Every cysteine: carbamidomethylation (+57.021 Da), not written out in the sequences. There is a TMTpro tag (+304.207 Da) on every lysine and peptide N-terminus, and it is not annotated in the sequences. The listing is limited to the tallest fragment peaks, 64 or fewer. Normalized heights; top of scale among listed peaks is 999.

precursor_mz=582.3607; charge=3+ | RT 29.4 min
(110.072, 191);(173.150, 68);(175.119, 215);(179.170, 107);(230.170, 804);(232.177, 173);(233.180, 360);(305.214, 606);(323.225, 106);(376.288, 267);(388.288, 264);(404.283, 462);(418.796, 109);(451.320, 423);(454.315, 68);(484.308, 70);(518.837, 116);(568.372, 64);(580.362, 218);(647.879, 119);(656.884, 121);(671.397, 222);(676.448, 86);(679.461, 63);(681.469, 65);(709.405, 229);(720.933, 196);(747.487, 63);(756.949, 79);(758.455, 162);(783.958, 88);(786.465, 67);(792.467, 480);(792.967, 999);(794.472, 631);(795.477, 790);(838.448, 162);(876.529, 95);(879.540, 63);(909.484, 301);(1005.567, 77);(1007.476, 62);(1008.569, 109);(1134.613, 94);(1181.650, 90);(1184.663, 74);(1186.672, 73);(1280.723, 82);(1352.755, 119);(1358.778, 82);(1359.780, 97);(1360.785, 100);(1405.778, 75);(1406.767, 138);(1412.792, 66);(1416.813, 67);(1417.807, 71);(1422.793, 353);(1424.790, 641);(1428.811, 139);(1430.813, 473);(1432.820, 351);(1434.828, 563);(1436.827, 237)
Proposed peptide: VKAEEEK
Estimated probability: 98%
Modified residues: only the fixed ones | Theoretical neutral mass: 1744.0552 Da | Error: +2.9 ppm | Bond coverage: 6 of 6 | Protein match: Bromodomain-containing protein 3 (BRD3, Q15059) | Protein positions: 513-519 | Organism: Homo sapiens | Precursor neutral mass: 1744.060 Da
Fragment ions: 451.32 y(1), 580.36 y(2), 709.41 y(3), 838.45 y(4), 909.48 y(5), 671.40 y(6)(2+), 404.28 b(1), 418.80 b(2)(2+), 454.32 b(3)(2+), 518.84 b(4)(2+), 647.88 b(6)(2+), 376.29 a(1), 305.21 intact tag

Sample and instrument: The peptides result from digestion with trypsin. Fragmentation was done with HCD.